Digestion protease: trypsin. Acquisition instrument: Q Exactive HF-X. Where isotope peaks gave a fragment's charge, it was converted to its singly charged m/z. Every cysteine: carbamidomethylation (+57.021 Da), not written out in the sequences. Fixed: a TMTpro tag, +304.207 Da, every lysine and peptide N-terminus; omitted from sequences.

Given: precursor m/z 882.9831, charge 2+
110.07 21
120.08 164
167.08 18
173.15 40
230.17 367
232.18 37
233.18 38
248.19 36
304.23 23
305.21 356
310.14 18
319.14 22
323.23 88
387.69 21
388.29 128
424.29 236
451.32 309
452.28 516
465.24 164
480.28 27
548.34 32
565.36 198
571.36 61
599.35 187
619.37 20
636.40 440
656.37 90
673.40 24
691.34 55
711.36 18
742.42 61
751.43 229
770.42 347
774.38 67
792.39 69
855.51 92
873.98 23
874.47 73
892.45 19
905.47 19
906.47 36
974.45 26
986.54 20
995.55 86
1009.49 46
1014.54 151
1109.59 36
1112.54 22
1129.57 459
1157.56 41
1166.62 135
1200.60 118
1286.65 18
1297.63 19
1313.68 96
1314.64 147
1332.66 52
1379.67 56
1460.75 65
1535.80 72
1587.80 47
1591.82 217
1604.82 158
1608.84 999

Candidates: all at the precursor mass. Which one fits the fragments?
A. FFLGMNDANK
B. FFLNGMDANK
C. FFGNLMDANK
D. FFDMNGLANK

C
b and y ions with a match: 12 for A, 12 for B, 16 for C and 10 for D.

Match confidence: 99%
Assigned peaks:
ion	m/z
b_1	452.28
b_7	1129.57
y_3	636.40
tag ion	305.21
b_4	770.42
y_1	451.32
a_1	424.29
y_4	751.43
y_2	565.36
b_2	599.35
immonium F	120.08
b_6	1014.54
b_9	1314.64
y_8	1166.62
b_8	1200.60
y_9	1313.68
b_3	656.37
y_6	995.55
prec-NH3++	874.47
a_2	571.36
a_4	742.42
y_7	1109.59
y_2-NH3	548.34
prec-H2O++	873.98
b_7-NH3	1112.54
int. FGN	319.14
y_3-NH3	619.37
a_6	986.54
b_9-NH3	1297.63
a_9	1286.65